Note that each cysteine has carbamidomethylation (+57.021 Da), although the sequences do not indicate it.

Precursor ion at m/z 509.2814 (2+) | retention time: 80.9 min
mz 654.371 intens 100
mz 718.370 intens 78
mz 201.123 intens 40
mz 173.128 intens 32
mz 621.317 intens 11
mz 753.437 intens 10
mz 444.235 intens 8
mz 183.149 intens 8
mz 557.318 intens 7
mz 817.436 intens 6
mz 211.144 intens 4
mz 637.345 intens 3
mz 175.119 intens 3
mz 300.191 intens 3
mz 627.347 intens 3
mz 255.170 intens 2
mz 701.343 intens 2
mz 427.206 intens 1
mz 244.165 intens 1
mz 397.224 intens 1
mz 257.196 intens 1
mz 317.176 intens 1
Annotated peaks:
173.128,a2
175.119,y1
183.149,int(PL-CO)
201.123,b2
211.144,int(PL)
300.191,b3
397.224,int(PLW)
444.235,y3-CH4SO
557.318,y4-CH4SO
621.317,y4
654.371,y5-CH4SO
701.343,y5-NH3
718.370,y5
753.437,y6-CH4SO
817.436,y6
Shortlist: {"SLVPLWM(ox)R": "very high"}
Modified residues: oxidation on M7 | Calculated monoisotopic mass: 1016.5477 Da | Mass error: +0.5 ppm | Intensity explained: 96% | Bonds covered: 4 of 7 | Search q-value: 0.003 | Order not fixed by the main ion series: S1-L2, L5-M7

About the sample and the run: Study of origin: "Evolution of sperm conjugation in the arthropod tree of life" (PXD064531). Experimental condition: organism: Cuerna striata; material: spermatostyles (pooled from several males); extract: SDS-PAGE gel slice, in-gel tryptic digest; fraction: gel slice 2. The protease used was trypsin. MS/MS acquired on Orbitrap Fusion Lumos.